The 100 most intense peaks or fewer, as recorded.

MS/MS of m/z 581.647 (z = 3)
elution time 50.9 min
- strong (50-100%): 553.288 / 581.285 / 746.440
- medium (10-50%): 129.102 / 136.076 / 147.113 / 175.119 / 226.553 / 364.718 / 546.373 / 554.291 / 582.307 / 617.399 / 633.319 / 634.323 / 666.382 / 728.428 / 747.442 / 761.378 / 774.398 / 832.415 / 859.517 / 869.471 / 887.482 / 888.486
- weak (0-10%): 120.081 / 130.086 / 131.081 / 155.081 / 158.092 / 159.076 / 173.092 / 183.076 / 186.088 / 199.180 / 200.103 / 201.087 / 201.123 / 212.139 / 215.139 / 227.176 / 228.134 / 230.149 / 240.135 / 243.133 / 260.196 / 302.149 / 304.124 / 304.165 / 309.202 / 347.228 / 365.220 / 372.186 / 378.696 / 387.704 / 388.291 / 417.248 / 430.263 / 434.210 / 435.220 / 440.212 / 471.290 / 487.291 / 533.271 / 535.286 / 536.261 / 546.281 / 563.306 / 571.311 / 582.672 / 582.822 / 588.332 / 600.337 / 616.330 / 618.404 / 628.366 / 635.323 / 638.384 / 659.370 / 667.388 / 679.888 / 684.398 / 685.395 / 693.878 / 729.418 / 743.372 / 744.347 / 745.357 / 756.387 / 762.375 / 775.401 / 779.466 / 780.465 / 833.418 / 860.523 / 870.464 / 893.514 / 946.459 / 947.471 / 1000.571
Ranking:
  EAEKIIINAQSEIER - 99%
Calculated mass: 1741.9210 Da; Share of listed intensity explained: 34%; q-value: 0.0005; Measured neutral mass: 1741.919 Da; Residues whose order the peaks leave open: E1-A2, E3-I5
Annotated peaks:
mz,ion
158.092,y(1)-NH3
173.092,a(2)
175.119,y(1)
183.076,b(2)-H2O
201.087,b(2)
304.165,y(2)
372.186,y(6)-H2O++
417.248,y(3)
440.212,b(4)-H2O
546.281,y(4)
553.288,b(5)-H2O
554.291,b(5)-H2O 13C
571.311,b(5)
633.319,y(5)
634.323,y(5) 13C
635.323,y(5) 13C2
666.382,b(6)-H2O
667.388,b(6)-H2O 13C
684.398,b(6)
685.395,b(6) 13C
743.372,y(6)-H2O
744.347,y(6)-NH3
761.378,y(6)
762.375,y(6) 13C
779.466,b(7)-H2O
780.465,b(7)-H2O 13C
832.415,y(7)
833.418,y(7) 13C
893.514,b(8)-H2O
946.459,y(8)
947.471,y(8) 13C

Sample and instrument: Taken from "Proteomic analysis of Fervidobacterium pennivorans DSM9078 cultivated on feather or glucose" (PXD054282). Species of origin: Fervidobacterium pennivorans DSM 9078. Sample conditions: strain: DSM 9078; genome: CP003260. The protein sample was treated with trypsin for digestion. The experiment used Orbitrap Exploris 480 as its mass spectrometer.